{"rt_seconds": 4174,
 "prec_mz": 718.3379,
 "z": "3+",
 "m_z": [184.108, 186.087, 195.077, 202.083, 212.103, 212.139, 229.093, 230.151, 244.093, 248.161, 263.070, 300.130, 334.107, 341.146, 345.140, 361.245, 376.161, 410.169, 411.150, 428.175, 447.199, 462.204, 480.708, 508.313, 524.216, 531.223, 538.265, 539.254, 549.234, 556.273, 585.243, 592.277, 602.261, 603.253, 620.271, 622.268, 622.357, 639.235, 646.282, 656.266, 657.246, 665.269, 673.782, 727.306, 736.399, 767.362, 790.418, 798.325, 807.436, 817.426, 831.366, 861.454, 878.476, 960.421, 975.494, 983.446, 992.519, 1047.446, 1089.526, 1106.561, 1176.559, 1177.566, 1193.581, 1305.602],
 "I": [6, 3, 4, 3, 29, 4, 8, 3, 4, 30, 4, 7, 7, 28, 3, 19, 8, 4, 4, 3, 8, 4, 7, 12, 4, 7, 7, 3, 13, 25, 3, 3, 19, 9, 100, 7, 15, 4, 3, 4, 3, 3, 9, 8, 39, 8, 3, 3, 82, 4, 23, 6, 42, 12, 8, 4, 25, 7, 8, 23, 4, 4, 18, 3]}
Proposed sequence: KM[Oxidation]DASAPNESNNAANNFLTK
Confidence: 99%
Other contenders: nothing close
Modifications: oxidation on M2; Calculated monoisotopic mass: 2151.9855 Da; Mass error: +3.0 ppm; Matched intensity: 92%; Bond coverage: 14 of 19; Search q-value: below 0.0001; Measured neutral mass: 2151.992 Da; Order not shown by the fragments: K1-A4, P7-N8, T19-K20
Annotation: 184.108 int PN-28 | 186.087 int NA | 202.083 int SN | 212.103 int PN | 212.139 b2-64 | 229.093 int NN | 230.151 y2-18 | 244.093 int NE | 248.161 y2 | 263.070 int M[Oxidation]D | 300.130 int NNA | 334.107 int M[Oxidation]DA | 341.146 int PNE | 345.140 int DASA | 361.245 y3 | 376.161 int NNF | 428.175 int PNES | 447.199 int ANNF | 462.204 b4 | 480.708 b9(2+) | 508.313 y4 | 531.223 b5-18 | 549.234 b5 | 556.273 b6-64 | 592.277 a6 | 602.261 b6-18 | 603.253 b6-17 | 620.271 b6 | 622.357 y5 | 656.266 int PNESNN | 665.269 b13-17(2+) | 673.782 b13(2+) | 736.399 y6 | 767.362 y14(2+) | 790.418 y7-17 | 807.436 y7 | 831.366 b8 | 861.454 y8-17 | 878.476 y8 | 960.421 b9 | 975.494 y9-17 | 983.446 b10-64 | 992.519 y9 | 1047.446 b10 | 1089.526 y10-17 | 1106.561 y10 | 1176.559 y11-17 | 1177.566 y11-17 isotope | 1193.581 y11 | 1305.602 y12-17

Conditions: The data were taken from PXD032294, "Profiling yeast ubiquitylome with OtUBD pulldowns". Source organism: Saccharomyces cerevisiae. The sample: material: whole cell lysate, affinity pulldown eluate; medium: YPD; time: mid-exponential phase. Proteins were digested with trypsin. The measurements were made on Q Exactive.